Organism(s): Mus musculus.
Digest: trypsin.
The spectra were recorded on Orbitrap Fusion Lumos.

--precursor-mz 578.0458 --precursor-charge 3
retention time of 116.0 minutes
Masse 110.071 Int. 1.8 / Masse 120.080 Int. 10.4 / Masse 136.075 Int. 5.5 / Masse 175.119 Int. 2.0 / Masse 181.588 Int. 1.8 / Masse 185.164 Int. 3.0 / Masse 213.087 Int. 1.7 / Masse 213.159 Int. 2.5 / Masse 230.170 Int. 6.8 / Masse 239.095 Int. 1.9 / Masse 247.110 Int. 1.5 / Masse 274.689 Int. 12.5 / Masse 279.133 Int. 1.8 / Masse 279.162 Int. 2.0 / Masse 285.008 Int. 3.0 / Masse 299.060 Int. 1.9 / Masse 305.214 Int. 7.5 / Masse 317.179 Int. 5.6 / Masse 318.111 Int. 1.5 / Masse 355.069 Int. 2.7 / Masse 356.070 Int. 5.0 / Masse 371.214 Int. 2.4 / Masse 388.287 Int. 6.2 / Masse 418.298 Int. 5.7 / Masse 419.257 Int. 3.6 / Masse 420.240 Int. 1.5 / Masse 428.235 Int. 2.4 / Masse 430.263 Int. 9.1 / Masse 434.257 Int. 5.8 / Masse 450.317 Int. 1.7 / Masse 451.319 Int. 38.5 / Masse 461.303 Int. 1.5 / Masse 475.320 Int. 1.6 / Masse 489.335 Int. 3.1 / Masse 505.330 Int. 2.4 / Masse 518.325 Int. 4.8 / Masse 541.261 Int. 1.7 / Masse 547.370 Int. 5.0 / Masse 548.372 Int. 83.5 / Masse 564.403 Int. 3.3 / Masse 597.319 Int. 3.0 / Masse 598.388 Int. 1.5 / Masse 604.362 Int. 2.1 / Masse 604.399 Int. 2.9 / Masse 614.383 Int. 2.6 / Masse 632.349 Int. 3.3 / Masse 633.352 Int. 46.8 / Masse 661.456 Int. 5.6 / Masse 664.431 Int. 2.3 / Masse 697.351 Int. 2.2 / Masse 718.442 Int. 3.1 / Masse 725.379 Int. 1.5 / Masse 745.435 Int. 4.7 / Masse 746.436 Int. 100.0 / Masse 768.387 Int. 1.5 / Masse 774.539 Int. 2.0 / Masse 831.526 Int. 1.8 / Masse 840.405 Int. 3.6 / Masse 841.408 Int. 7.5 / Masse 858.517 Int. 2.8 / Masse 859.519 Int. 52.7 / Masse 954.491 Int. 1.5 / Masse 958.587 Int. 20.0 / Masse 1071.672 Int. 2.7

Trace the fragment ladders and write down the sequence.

Precursor neutral mass is 1731.116 Da (m/z 578.0458, charge state 3+).

y series, C-terminal end first, starting from the mass of water plus a proton (19.018):
y1 451.319: +432.301 = K(+304.21)
y2 548.372: +97.053 = P
y3 661.456: +113.084 = L/I
y4 774.539: +113.083 = L/I
The whole peptide (MH+) lies 957.58 above the last y ion, matching a gap of unknown composition

b ions in order from the N-terminus, measured from a proton (1.007):
b1 419.257: +418.250 = N with the terminal +304.21
b2 518.325: +99.068 = V
b3 633.352: +115.027 = D
b4 746.436: +113.084 = L/I
b5 859.519: +113.083 = L/I
b6 958.587: +99.068 = V
b7 1071.672: +113.085 = L/I
Mass difference, last b ion to MH+ minus H2O: 642.44 = a gap of unknown composition

The match is the peptide [TMTpro]-NVDIIVLLPK[TMTpro]. Its calculated mass is 1731.116 Da. These steps cannot tell L from I.

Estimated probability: 0.99
Fragment matches: {"185.164": "int IV-CO", "213.159": "int IV", "274.689": "y2++", "305.214": "intact tag", "419.257": "b1", "451.319": "y1", "518.325": "b2", "548.372": "y2", "633.352": "b3", "661.456": "y3", "718.442": "a4", "746.436": "b4", "774.539": "y4", "831.526": "a5", "859.519": "b5", "958.587": "b6", "1071.672": "b7"}